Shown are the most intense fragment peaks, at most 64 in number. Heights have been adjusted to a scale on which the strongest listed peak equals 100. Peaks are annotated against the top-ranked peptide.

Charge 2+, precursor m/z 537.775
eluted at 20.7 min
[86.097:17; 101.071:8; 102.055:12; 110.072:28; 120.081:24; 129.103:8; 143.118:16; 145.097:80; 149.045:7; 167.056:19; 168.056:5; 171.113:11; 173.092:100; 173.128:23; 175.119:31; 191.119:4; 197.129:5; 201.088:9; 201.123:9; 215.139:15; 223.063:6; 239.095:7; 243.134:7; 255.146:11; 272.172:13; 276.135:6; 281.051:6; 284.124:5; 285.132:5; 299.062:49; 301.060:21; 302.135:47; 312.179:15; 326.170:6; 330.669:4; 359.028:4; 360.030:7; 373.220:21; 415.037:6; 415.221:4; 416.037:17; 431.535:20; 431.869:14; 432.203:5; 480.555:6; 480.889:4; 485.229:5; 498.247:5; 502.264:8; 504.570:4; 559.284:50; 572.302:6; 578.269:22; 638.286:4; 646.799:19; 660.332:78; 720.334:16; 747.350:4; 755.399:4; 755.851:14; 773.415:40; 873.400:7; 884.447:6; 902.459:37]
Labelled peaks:
y1+ +R	175.119
y2+ +P	272.172
y3+ +T	373.220
y4+ +E	502.264
y5+ +G	559.284
y6+ +T	660.332
y6++	330.669
y7+ +L	773.415
y8+ +E	902.459
b2+ +TA	173.092
b3+ +E	302.135
b4+ +L	415.221
y2-NH3+	255.146
y7-H2O+	755.399
y8-H2O+	884.447
b3-H2O+	284.124
a2+	145.097
int. LT-H2O	197.129
int. AE	201.088
int. LT	215.139
int. EL	243.134
immonium L/I	86.097
immonium E	102.055
Potential peptides:
- TAELTGETPR, 99%
Molecular formula: C44H75N13O18
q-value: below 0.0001
Species: Frankia alni
Residues whose order the peaks leave open: T1-A2

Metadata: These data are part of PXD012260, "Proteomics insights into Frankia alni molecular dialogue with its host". The sample was prepared from Frankia alni ACN14a. Sample conditions: strain: ACN14a. Protease for the digest: trypsin. Recorded on Q Exactive.